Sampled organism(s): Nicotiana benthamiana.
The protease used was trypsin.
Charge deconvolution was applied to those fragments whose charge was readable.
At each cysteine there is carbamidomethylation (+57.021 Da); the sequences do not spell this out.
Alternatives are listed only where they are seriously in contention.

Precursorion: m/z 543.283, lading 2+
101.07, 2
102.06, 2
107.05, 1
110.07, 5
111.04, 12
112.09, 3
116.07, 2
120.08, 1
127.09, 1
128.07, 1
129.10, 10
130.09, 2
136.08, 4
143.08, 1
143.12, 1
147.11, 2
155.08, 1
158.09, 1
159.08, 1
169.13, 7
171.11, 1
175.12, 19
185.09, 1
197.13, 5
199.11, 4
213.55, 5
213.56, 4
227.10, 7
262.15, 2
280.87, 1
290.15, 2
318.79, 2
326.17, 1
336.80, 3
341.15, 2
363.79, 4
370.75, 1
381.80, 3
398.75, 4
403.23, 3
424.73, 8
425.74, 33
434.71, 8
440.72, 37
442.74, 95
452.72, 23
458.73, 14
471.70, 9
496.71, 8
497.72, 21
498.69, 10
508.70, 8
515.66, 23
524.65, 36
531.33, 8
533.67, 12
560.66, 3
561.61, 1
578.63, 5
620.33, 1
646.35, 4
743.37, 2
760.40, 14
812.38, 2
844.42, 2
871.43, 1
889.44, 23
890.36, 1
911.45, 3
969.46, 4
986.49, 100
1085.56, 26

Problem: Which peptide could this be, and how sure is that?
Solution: VPENDKIDR [near certain]

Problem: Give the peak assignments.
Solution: 986.49 is y8; 1085.56 is precursor; 889.44 is y7; 175.12 is y1; 760.40 is y6; 531.33 is y4; 169.13 is a2; 197.13 is b2; 646.35 is y5; 969.46 is y8-17; 112.09 is imm R-17; 403.23 is y3; 911.45 is b8; 341.15 is PEN internal; 290.15 is y2; 743.37 is y6-17; 102.06 is imm E; 326.17 is b3; 871.43 is y7-18; 158.09 is y1-17

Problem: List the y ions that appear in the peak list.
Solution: y1, y2, y3, y4, y5, y6, y7 and y8.

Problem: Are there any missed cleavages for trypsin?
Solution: 1; cleavage was missed after K6.

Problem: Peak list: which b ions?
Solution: b2, b3 and b8.